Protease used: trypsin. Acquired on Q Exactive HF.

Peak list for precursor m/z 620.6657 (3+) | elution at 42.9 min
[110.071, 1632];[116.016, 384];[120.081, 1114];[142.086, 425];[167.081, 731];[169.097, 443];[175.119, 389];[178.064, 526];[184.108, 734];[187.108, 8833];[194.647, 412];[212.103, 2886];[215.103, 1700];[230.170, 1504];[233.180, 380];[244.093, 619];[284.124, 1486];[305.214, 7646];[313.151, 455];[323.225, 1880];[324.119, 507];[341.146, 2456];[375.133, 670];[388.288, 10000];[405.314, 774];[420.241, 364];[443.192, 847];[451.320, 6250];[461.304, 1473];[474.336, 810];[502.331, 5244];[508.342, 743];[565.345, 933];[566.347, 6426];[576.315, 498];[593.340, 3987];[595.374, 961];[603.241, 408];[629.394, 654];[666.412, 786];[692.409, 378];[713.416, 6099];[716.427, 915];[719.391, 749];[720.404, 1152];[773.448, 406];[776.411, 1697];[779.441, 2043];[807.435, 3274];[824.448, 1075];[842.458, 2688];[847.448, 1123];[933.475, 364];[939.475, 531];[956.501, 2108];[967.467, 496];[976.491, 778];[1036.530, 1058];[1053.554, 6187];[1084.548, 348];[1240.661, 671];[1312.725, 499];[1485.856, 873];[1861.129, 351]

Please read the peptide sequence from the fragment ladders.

The uncharged mass of the precursor at m/z 620.6657 (3+) is 1858.975 Da.

For the y series, read from the C-terminus and start from water plus a proton (19.018):
y1 451.320: +432.302 = K(+304.21)
y2 566.347: +115.027 = D
y3 713.416: +147.069 = F
y4 842.458: +129.042 = E
y5 956.501: +114.043 = N
y6 1053.554: +97.053 = P
y7 1485.856: +432.302 = K(+304.21)
MH+ - last y ion: 374.13 = a stretch that the mass alone does not identify

Start at 1.007 (a proton) and follow the b series from the N-terminus:
b2 215.103: +214.096 = tentatively D + V, order unknown
b3 375.133: +160.030 = C(+57.02)
b4 807.435: +432.302 = K(+304.21)

That gives <gap 214.096>C(cam)K(tmtpro)PNEFDK(tmtpro); these steps do not settle the rest.

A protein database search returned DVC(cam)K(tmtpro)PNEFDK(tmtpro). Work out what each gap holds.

Gap 214.096 -> DV (214.095)
Whole peptide: calculated 1858.974 Da, measured 1858.975.

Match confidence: 99%
Marked peaks: 120.081 [imm F], 184.108 [PN-CO internal], 187.108 [a2], 212.103 [PN internal], 215.103 [b2], 244.093 [NE internal], 305.214 [cleaved tag], 341.146 [PNE internal], 375.133 [b3], 451.320 [y1], 565.345 [C(cam)K(tmtpro)-CO internal], 566.347 [y2], 593.340 [C(cam)K(tmtpro) internal], 603.241 [PNEFD internal], 692.409 [VC(cam)K(tmtpro) internal], 713.416 [y3], 773.448 [K(tmtpro)PNE internal], 779.441 [a4], 807.435 [b4], 824.448 [y4-H2O], 842.458 [y4], 939.475 [y5-NH3], 956.501 [y5], 1036.530 [y6-NH3], 1053.554 [y6], 1485.856 [y7]